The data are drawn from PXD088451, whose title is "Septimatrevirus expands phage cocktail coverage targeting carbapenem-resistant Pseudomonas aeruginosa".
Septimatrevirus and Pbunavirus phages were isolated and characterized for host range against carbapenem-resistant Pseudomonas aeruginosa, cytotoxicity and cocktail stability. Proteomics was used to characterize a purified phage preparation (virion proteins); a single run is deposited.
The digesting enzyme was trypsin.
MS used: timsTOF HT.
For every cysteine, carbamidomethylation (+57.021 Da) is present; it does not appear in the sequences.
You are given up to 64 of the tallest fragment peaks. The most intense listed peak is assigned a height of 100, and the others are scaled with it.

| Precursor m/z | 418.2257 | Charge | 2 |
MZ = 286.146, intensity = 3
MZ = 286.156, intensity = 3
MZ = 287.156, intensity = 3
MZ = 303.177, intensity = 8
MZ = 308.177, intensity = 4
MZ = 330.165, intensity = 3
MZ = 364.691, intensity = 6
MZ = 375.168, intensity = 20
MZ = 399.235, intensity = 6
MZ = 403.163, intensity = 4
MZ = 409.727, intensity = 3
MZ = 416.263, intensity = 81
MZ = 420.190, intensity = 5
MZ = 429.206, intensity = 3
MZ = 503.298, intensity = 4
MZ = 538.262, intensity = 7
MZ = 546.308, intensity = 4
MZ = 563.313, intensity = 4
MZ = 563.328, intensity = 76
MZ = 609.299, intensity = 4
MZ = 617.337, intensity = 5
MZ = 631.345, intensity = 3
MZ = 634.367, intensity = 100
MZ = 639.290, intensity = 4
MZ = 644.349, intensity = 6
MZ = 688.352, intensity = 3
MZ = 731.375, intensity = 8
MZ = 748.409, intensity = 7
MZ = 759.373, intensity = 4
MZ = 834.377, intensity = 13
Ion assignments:
303.18 y2
416.26 y3
563.33 y4
634.37 y5
748.41 y6
420.19 b4
399.24 y3-NH3
546.31 y4-NH3
617.34 y5-NH3
731.38 y6-NH3
403.16 b4-NH3
Top candidate: SNAFLQR
P(correct): 99%
Other contenders: none
Modified residues: none
Calculated monoisotopic mass: 834.4348 Da
Share of listed intensity explained: 75%
Backbone bonds with an ion: 5 of 6
Observed mass: 834.437 Da
Order not fixed by the main ion series: Q6-R7